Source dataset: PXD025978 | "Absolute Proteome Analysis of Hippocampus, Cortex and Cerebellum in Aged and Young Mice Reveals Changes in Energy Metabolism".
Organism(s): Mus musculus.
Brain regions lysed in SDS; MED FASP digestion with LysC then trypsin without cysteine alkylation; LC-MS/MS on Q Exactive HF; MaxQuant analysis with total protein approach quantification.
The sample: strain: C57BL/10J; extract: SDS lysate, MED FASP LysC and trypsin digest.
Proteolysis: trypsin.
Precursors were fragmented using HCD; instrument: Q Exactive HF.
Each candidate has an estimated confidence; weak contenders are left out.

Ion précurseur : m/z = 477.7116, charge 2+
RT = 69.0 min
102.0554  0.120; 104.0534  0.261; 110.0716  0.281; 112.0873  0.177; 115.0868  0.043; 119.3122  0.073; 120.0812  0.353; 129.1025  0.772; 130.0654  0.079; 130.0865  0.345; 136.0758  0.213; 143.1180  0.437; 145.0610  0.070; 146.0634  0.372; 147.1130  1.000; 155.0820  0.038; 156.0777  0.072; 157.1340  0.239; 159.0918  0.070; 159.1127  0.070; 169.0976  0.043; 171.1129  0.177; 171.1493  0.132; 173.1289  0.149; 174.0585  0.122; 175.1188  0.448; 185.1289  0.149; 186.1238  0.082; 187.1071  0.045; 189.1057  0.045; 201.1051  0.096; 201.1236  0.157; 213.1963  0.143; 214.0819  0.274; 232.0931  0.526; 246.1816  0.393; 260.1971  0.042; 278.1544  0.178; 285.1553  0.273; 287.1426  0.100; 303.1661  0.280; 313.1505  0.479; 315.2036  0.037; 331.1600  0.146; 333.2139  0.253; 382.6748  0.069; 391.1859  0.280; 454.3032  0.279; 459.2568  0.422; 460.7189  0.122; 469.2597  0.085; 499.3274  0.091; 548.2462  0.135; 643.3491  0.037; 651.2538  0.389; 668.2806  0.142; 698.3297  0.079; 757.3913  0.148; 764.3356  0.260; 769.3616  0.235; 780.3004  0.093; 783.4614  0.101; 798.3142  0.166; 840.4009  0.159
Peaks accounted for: y1 +R = 175.12; y5 = 668.28; y6(2+) +L = 391.19; b1 +(+42.01)-M = 174.06; b2 +L = 287.14; b6 = 780.30; y4-17 = 548.25; y5-17 = 651.25; y6-17 = 764.34; y6-17(2+) = 382.67; a1 = 146.06; imm. M = 104.05; imm. R-17 = 112.09
Call: (+42.01)-MLCCMRR (prob. 0.80)
Measured neutral mass: 953.409 Da